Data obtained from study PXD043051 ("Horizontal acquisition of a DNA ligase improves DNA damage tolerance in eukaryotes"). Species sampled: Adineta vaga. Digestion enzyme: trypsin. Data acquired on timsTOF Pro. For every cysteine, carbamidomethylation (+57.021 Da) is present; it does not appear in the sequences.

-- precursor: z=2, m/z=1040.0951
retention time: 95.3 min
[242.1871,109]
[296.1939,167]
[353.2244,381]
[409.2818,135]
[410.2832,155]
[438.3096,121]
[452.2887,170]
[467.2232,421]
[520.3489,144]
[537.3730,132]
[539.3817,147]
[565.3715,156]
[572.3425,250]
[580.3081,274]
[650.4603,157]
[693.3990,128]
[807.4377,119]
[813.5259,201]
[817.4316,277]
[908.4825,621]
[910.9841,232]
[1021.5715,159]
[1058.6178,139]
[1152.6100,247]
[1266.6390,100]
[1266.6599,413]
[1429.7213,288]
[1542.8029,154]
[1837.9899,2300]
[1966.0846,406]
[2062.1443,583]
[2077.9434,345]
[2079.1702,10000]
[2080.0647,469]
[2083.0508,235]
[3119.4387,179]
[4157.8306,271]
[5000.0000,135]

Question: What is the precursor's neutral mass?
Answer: In daltons, 2078.176, from (m/z − 1.00728) × 2.

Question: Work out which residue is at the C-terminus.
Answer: Residue: arginine (R).

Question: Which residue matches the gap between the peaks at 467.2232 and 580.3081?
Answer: It works out to 113.0849, which fits leucine or isoleucine (L/I) (residue mass 113.0841).

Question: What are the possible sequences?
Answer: LKPVVLYNMLTNLLYER (99%)

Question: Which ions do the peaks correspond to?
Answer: [(2079.1702, "prec+"), (1837.9899, "y(15)+"), (908.4825, "y(7)+"), (467.2232, "y(3)+"), (1266.6599, "y(10)+"), (1966.0846, "y(16)+"), (1429.7213, "y(11)+"), (580.3081, "y(4)+"), (572.3425, "internal-PVVLY"), (1152.6100, "y(9)+"), (910.9841, "y(15)-NH3++"), (813.5259, "b(7)+"), (1021.5715, "y(8)+"), (650.4603, "b(6)+"), (1542.8029, "y(12)+"), (520.3489, "b(5)-NH3+"), (1058.6178, "b(9)+"), (409.2818, "internal-PVVL"), (537.3730, "b(5)+"), (693.3990, "y(5)+"), (438.3096, "b(4)+"), (807.4377, "y(6)+"), (242.1871, "b(2)+")]

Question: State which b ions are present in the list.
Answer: b2, b4, b5, b6, b7 and b9.